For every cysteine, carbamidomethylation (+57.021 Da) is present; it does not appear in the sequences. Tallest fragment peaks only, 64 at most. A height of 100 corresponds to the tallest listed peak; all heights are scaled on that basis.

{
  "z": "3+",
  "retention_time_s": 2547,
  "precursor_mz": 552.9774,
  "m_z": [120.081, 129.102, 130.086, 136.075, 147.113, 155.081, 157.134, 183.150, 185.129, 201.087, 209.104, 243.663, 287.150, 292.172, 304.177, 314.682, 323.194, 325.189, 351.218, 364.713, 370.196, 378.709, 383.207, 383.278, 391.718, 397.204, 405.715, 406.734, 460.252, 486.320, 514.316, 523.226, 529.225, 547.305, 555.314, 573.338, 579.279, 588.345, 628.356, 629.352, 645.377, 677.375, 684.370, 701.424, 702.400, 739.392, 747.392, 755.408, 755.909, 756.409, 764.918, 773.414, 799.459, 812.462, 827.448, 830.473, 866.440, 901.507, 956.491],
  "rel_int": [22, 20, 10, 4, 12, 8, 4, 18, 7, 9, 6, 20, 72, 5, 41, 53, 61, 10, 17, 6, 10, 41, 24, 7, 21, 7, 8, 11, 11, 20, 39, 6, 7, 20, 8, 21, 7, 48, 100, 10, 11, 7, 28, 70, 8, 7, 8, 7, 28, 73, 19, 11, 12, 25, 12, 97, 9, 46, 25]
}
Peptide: FRPLNQAEILRGDK
Assignment confidence: 0.99
Modified residues: none
Intensity explained: 73%
Protein match: Kinesin heavy chain isoform 5A (KIF5A, Q12840)
Position in protein: 16-29
Order not shown by the fragments: F1-R2, P3-L4, L10-D13
Annotated peaks: 120.081 = imm. F, 129.102 = y1-H2O, 130.086 = y1-NH3, 147.113 = y1, 201.087 = internal AE, 287.150 = b2-NH3, 304.177 = b2, 314.682 = b5++, 325.189 = internal PLN, 351.218 = y6++, 370.196 = b6-NH3++, 378.709 = b6++, 383.278 = internal ILR, 405.715 = b7-NH3++, 406.734 = y7-H2O++, 486.320 = a4, 514.316 = b4, 547.305 = prec-NH3+++, 588.345 = y5, 628.356 = b5, 677.375 = y12++, 701.424 = y6, 739.392 = b6-NH3, 747.392 = b13-NH3++, 755.909 = b13++, 756.409 = b6, 799.459 = a7, 812.462 = y7-H2O, 827.448 = b7, 830.473 = y7, 901.507 = y8, 956.491 = b8

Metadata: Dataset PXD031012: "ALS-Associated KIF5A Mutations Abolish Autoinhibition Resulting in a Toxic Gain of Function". Biological source: Homo sapiens. Sample conditions: strain: SK-N-AS; material: cell lysate; genotype: V5-KIF5A wild type; treatment: anti-V5 immunoprecipitation; time: 24 h after transfection; extract: V5 immunoprecipitate eluate; method: nanoLC C18, positive mode, DDA, Q Exactive. Enzymatic digestion was performed using trypsin.